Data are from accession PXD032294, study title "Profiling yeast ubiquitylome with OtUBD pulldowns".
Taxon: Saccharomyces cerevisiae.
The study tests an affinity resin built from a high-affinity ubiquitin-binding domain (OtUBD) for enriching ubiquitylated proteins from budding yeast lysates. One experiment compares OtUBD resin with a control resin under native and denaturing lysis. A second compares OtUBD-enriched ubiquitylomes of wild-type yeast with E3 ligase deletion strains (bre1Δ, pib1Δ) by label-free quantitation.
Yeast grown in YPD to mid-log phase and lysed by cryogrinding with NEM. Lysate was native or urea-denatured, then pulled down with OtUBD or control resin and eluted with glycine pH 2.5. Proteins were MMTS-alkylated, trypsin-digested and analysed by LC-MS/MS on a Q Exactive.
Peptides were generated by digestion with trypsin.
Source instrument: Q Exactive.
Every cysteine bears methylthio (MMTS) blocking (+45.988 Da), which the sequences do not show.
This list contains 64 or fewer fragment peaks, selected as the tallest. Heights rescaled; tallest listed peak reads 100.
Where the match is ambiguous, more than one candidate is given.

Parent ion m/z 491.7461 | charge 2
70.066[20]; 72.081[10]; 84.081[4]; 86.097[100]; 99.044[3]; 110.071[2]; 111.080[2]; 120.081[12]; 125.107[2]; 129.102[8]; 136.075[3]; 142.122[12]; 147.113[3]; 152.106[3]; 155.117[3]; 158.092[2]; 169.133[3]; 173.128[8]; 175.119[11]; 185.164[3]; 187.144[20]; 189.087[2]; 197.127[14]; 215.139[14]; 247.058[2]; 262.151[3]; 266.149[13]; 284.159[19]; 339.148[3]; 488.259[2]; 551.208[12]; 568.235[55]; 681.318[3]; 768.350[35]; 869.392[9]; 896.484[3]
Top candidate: LTSIPCFR
Probability correct: 99%
Modifications: only the fixed ones | Chemical formula: C43H71N11O11S2 | Monoisotopic mass: 981.4776 Da | Matched intensity: 78% | Backbone bonds with an ion: 5 of 7 | Taxon: Saccharomyces cerevisiae | Neutral mass: 981.478 Da
Fragment matches: 70.066: immonium P, 86.097: immonium L/I, 120.081: immonium F, 158.092: y1-NH3, 175.119: y1, 187.144: a2, 189.087: int TS, 197.127: b2-H2O, 215.139: b2, 247.058: int PC, 284.159: b3-H2O, 551.208: y4-NH3, 568.235: y4, 681.318: y5, 768.350: y6, 869.392: y7